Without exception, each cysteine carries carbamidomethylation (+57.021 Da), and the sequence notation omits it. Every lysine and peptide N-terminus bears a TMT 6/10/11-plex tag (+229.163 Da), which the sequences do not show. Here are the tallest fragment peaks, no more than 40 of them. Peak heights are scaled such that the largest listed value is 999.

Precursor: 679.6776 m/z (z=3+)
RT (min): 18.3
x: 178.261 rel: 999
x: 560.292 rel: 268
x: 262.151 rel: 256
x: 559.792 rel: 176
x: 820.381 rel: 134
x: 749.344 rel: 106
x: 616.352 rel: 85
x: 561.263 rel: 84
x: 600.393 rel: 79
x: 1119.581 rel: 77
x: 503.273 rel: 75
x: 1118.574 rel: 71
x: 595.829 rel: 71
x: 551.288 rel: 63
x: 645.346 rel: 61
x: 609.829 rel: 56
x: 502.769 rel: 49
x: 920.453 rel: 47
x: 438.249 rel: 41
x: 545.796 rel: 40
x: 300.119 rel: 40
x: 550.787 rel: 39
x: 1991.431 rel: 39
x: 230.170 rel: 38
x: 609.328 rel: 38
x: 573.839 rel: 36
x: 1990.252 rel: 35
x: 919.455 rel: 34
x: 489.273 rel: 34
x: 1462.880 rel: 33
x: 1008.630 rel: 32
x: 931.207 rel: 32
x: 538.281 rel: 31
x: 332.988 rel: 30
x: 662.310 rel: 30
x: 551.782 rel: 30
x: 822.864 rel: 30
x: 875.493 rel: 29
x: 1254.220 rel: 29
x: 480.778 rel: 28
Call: RQSSGSATNVASTPSDSR
ID confidence: 0.90
Backbone bonds with an ion: 7 of 17
Explained peaks: tag ion at 230.17, y(2) at 262.15, PSD internal at 300.12, b(8) 2+ at 502.77, b(9)-H2O 2+ at 550.79, b(9) 2+ at 559.79, y(5) at 561.26, b(10) 2+ at 609.33, b(10) 2+ 13C at 609.83, y(6) at 662.31, y(7) at 749.34, y(8) at 820.38, y(9) at 919.46, b(9) at 1118.57, b(9) 13C at 1119.58

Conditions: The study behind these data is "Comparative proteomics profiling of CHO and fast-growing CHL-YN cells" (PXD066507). Biological source: Cricetulus griseus. Experimental condition: tmt channels: CHO-K1-IgG cells, CHL-YN-IgG cells, lung tissue (triplicates); fraction: 23. Digestion: trypsin. These are HCD spectra acquired on Orbitrap Fusion Lumos.